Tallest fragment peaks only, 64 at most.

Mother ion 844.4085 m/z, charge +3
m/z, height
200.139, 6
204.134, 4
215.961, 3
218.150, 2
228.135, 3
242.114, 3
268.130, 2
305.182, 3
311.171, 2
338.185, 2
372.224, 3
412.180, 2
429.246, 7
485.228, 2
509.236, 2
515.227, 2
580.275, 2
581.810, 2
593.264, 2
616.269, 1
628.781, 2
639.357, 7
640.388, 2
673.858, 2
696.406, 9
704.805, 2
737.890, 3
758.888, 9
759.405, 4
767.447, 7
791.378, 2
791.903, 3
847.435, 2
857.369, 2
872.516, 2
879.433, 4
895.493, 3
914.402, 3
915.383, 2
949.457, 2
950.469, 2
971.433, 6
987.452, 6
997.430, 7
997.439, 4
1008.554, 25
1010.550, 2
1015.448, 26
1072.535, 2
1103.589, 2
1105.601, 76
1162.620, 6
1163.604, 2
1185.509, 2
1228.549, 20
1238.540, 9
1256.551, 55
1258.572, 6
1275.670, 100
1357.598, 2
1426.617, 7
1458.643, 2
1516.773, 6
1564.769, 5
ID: GDRGETGPSGTP(ox)GAP(ox)GPP(ox)GAAGPIGPAGK
Probability correct: 0.75
Precursor neutral mass: 2530.204 Da
Interpreted peaks: y2 (204.134) | y4 (372.224) | y5 (429.246) | y8 (696.406) | y9 (767.447) | y11 (895.493) | y12 (1008.554) | y13 (1105.601) | y14 (1162.620) | y14(2+) (581.810) | y15 (1275.670) | y16(2+) (673.858) | y18 (1516.773) | y18(2+) (758.888) | b5 (515.227) | b6 (616.269) | b9 (857.369) | b10 (914.402) | b11 (1015.448) | b13 (1185.509) | b13(2+) (593.264) | b14 (1256.551) | b14(2+) (628.781) | b16 (1426.617) | b11-H2O (997.430) | b14-H2O (1238.540) | b16-H2O(2+) (704.805) | a11 (987.452) | a14 (1228.549) | int(GPS) (242.114) | int(P(ox)GP) (268.130) | int(P(ox)GAP(ox)G) (412.180) | int(P(ox)GAP(ox)GP) (509.236)

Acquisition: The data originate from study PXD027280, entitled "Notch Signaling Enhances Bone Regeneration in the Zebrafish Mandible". Source organism: Danio rerio. Conditions of this sample: material: regenerating mandible tissue. Proteins were subjected to digestion with trypsin. Mass spectrometer: Q Exactive HF. Fragment m/z values are singly charged equivalents where a charge could be assigned, and as recorded otherwise.